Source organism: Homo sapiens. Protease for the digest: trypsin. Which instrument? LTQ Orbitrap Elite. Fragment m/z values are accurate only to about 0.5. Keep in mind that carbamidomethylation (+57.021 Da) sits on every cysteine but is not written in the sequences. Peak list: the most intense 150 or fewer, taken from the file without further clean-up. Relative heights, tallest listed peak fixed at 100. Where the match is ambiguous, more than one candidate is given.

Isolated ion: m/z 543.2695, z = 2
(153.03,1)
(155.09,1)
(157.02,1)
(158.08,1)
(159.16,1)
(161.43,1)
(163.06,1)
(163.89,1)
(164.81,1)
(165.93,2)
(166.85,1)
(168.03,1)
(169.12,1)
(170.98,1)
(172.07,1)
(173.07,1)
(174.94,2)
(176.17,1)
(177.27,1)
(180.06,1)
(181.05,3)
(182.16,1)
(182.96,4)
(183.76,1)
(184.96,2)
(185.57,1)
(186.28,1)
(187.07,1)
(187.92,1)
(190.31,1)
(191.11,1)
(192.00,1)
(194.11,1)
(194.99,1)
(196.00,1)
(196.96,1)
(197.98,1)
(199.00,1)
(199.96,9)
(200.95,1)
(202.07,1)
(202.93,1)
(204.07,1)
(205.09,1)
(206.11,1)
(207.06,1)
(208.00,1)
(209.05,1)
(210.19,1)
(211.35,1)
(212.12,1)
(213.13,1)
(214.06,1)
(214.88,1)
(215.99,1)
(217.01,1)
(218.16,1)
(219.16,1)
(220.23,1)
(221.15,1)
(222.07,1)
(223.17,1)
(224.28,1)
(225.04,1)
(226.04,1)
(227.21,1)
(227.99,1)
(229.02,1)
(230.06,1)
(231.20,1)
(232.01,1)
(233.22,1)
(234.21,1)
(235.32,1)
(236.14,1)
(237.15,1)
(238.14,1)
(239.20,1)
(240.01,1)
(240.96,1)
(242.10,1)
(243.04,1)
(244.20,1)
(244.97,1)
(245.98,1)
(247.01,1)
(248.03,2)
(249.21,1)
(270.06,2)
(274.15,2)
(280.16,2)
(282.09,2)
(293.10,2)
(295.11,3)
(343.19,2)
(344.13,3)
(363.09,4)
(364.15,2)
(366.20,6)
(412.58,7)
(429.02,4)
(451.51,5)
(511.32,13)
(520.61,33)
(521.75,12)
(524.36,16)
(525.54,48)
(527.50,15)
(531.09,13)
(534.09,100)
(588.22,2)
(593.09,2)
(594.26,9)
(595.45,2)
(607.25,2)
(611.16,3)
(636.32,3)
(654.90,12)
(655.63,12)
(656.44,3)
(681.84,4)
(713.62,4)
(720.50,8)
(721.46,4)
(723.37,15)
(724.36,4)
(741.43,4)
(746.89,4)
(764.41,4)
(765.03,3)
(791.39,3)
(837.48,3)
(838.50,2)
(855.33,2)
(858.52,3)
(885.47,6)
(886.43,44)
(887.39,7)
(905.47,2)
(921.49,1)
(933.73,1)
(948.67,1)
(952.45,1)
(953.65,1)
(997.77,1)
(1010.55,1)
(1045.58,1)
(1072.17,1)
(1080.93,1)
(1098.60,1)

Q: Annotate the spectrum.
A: 181.05 = y1; 182.96 = b2-NH3; 199.96 = b2; 295.11 = y2; 363.09 = b3; 366.20 = y3; 534.09 = parent-H2O^2; 594.26 = y5; 595.45 = y5 13C; 607.25 = b5; 723.37 = y6; 724.36 = y6 13C; 791.39 = b7; 886.43 = y7

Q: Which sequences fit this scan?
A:
* AQYEDIANR[Label:13C(6)] (high, 99%)

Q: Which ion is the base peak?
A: The ion parent-H2O^2 accounts for m/z 534.09: the whole peptide after loss of water.

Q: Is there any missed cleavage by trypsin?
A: There are none.

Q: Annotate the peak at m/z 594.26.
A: The ion y5 gives the peak at m/z 594.26; it corresponds to the last 5 residues (DIANR), charge 1+.